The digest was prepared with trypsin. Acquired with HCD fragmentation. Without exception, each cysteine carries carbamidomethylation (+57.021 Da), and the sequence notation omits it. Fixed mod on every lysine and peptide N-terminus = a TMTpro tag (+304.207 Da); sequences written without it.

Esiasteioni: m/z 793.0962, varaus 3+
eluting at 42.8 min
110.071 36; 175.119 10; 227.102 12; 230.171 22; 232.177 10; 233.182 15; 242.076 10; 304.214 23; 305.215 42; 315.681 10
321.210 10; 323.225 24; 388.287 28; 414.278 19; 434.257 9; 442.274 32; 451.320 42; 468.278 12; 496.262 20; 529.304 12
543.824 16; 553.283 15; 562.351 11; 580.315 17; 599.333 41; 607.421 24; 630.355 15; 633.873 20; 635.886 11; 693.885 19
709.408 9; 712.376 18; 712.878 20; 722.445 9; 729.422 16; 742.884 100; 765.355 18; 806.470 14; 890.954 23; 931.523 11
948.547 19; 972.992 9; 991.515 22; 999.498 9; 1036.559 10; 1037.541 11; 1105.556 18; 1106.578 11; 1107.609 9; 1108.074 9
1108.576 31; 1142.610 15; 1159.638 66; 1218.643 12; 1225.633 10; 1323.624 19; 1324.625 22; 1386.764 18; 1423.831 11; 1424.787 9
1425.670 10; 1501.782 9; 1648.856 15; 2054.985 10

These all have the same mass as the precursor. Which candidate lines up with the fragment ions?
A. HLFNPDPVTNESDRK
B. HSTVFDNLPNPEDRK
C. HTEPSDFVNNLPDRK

B
b and y ions with a match: 5 for A, 21 for B and 5 for C.

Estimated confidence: firm
Peak identities: 451.320 [y1]; 607.421 [y2]; 304.214 [y2^2]; 722.445 [y3]; 948.547 [y5]; 1159.638 [y7]; 580.315 [y7^2]; 1386.764 [y9]; 693.885 [y9^2]; 1501.782 [y10]; 1648.856 [y11]; 442.274 [b1]; 529.304 [b2]; 630.355 [b3]; 315.681 [b3^2]; 729.422 [b4]; 991.515 [b6]; 496.262 [b6^2]; 1105.556 [b7]; 553.283 [b7^2]; 1218.643 [b8]; 931.523 [y5-17]; 1142.610 [y7-17]; 742.884 [y10-17^2]; 414.278 [a1]; 227.102 [int PE]; 110.071 [immonium H]; 305.215 [tag ion]